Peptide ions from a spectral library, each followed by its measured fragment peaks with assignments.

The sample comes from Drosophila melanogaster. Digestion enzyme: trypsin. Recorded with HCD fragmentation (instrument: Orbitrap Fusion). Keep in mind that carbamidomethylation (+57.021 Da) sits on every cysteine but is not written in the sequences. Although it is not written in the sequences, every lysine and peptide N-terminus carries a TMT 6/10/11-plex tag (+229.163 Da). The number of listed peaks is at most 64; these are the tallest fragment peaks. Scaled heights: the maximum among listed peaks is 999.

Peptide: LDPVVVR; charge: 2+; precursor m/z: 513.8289
112.087 <31> <immonium R-NH3> / 115.086 <19>
116.071 <35> / 142.097 <36>
143.118 <13> / 157.108 <15> <y1-H2O>
158.092 <73> <y1-NH3> / 169.133 <60> <int PV-CO>
171.149 <38> <int VV-CO> / 175.119 <388> <y1>
176.159 <11> / 186.153 <17>
188.159 <24> / 197.128 <114> <int PV>
199.144 <41> <int VV> / 230.169 <199> <cleaved tag>
257.160 <72> <y2-NH3> / 274.187 <37> <y2>
296.196 <117> <int PVV> / 300.155 <10>
312.155 <34> <int DPV> / 313.707 <12>
315.258 <60> <a1> / 343.254 <97> <b1>
356.229 <48> <y3-NH3> / 360.280 <15>
367.269 <12> / 373.255 <19> <y3>
386.296 <47> / 395.265 <26> <int PVVV>
411.222 <18> <int DPVV> / 414.291 <15>
458.281 <517> <b2> / 472.324 <10> <y4>
528.334 <27> / 551.366 <14>
552.350 <60> <y5-NH3> / 555.334 <134> <b3>
569.376 <999> <y5> / 626.407 <100> <a4>
654.402 <280> <b4> / 667.378 <11> <y6-NH3>
684.403 <30> <y6> / 725.475 <59> <a5>
753.470 <139> <b5> / 797.487 <26>
851.498 <11> / 868.524 <136>
871.533 <62>
Estimated probability: 99%

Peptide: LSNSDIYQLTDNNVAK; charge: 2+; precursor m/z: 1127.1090
136.075 <82> <immonium Y> / 173.149 <50>
175.119 <49> / 176.159 <69>
183.149 <40> / 186.153 <44>
188.159 <80> / 229.093 <36> <int NN>
230.077 <40> <int DN> / 230.170 <999> <cleaved tag>
292.129 <70> <int YQ> / 315.259 <166> <a1>
343.254 <271> <b1> / 376.275 <457> <y1>
390.201 <35> / 430.286 <165> <b2>
447.312 <358> <y2> / 544.329 <140> <b3>
546.381 <110> <y3> / 573.318 <82>
589.267 <44> / 631.362 <65> <b4>
643.397 <36> <y4-NH3> / 660.424 <81> <y4>
728.377 <42> <b5-H2O> / 729.360 <39> <b5-NH3>
746.388 <919> <b5> / 757.442 <36> <y5-NH3>
774.467 <197> <y5> / 778.360 <74>
830.411 <43> / 831.477 <63> <a6>
859.473 <314> <b6> / 889.492 <101> <y6>
891.445 <56> / 987.514 <45>
990.544 <108> <y7> / 994.539 <55> <a7>
1022.536 <216> <b7> / 1039.563 <47>
1103.617 <75> <y8> / 1104.630 <124>
1118.605 <40> <parent-NH3++> / 1119.100 <136>
1122.601 <45> <a8> / 1123.600 <56> <a8 13C>
1133.581 <36> / 1150.593 <198> <b8>
1151.598 <199> <b8 13C> / 1214.658 <40> <y9-NH3>
1231.681 <42> <y9> / 1232.689 <43> <y9 13C>
1263.676 <77> <b9> / 1264.680 <93> <b9 13C>
1365.721 <39> / 1394.745 <44> <y10>
1395.746 <76> / 1479.753 <47> <b11>
1480.755 <98> / 1508.831 <46>
1708.853 <77> / 1911.952 <43>
2096.083 <57> / 2099.093 <33>
Estimated probability: 99%

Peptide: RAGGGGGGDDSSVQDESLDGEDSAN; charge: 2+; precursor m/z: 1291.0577
133.061 <306> <y1> / 159.076 <92> <int SA>
187.071 <180> <y2-NH3> / 203.066 <100> <int DS>
204.098 <144> <y2> / 230.170 <121> <cleaved tag>
244.092 <113> <int QD> / 245.076 <125> <int DE>
256.092 <196> / 274.103 <91> <y3-NH3>
302.098 <253> <int DGE> / 314.098 <144> <int DES-H2O>
332.109 <108> <int DES> / 344.249 <165>
386.271 <209> <b1> / 389.130 <91> <y4-NH3>
417.125 <169> <int DGED> / 425.129 <99>
442.156 <125> / 443.139 <97>
457.735 <211> / 515.249 <366>
593.275 <123> <b12-H2O++> / 602.281 <201> <b12++>
651.815 <124> <b13++> / 715.844 <155> <b14++>
716.345 <234> <b14++ 13C> / 764.850 <133> <b15-NH3++>
773.357 <680> <b15++> / 773.858 <999> <b15++ 13C>
824.383 <103> / 837.879 <213> <b16++>
838.380 <407> <b16++ 13C> / 867.899 <102>
872.389 <126> <b17-H2O++> / 872.890 <262> <b17-H2O++ 13C>
881.395 <145> <b17++> / 881.896 <277> <b17++ 13C>
897.437 <119> <b9-NH3> / 914.464 <642> <b9>
957.505 <91> / 986.946 <122> <b19-NH3++>
995.451 <168> <b19++> / 995.952 <639>
1012.465 <138> <b10-NH3> / 1024.464 <95>
1029.490 <877> <b10> / 1088.983 <103>
1116.523 <89> <b11> / 1137.492 <122> <b22-NH3++>
1146.496 <327> / 1175.560 <156> <a12>
1186.538 <141> <b12-NH3> / 1203.554 <215> <b12>
1274.628 <420> <a13> / 1302.622 <186> <b13>
1402.685 <109> <a14> / 1403.687 <163> <a14 13C>
1430.682 <131> <b14> / 1431.684 <167> <b14 13C>
1545.707 <286> <b15> / 1546.710 <423> <b15 13C>
1675.752 <111> / 1847.873 <118>
Estimated probability: 99%